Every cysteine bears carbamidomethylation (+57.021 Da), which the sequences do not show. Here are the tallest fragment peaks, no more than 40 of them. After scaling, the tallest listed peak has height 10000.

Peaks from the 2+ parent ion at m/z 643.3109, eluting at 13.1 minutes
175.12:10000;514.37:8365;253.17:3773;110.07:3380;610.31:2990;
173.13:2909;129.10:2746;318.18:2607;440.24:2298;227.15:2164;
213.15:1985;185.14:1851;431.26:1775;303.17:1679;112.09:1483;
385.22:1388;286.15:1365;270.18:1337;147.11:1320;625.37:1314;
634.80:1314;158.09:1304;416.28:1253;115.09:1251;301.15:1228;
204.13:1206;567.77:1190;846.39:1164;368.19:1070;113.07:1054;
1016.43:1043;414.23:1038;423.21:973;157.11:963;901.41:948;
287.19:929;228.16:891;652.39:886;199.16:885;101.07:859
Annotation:
- y2+, 303.17
- y3+, 440.24
- y6+, 901.41
- y7+, 1016.43
- b3+, 385.22
- b6+, 846.39
- y2-NH3+, 286.15
- y3-NH3+, 423.21
- b2-NH3+, 253.17
- b3-NH3+, 368.19
- p-NH3++, 634.80
- Imm-Q, 101.07
- Imm-H, 110.07
- Imm-R-NH3, 112.09
Possible peptides:
* IRDM[+15.9949]QWHQR	90%
Calculated mass: 1284.6146 Da; Intensity explained: 29%; Taxon: Mus musculus; Precursor neutral mass: 1284.607 Da; Order not shown by the fragments: I1-R2, M4-W6, Q8-R9

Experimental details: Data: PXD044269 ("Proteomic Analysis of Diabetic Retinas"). This one is from Mus musculus. Conditions of this sample: strain: C57BL/6J; material: retina; extract: global proteome (no glycan enrichment). Protease: trypsin. Acquired on LTQ Orbitrap Velos.